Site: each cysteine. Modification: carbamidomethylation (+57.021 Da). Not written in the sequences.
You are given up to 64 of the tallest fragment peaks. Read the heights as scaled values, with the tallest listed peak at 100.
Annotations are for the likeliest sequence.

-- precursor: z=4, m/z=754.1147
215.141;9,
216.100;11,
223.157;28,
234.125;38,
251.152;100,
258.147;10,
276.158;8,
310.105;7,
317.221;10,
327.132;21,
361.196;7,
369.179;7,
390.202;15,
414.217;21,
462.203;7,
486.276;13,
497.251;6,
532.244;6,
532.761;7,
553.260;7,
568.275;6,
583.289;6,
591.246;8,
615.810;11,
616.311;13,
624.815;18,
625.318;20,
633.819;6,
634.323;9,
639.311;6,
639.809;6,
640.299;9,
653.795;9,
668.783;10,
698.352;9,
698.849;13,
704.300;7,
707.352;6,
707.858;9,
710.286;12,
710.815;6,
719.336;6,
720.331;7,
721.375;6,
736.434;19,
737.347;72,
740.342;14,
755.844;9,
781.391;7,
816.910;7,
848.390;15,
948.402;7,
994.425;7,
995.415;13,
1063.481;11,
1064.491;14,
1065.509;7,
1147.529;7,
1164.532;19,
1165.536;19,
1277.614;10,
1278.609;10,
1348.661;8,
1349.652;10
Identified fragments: none
What it could be: not identified

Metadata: This sample is of Bombyx mori origin. The sample: material: whole animal; time: egg, freshly laid (white); stage: egg. The enzyme used for digestion was trypsin. The instrument was Orbitrap Exploris 480, and the fragmentation method was HCD.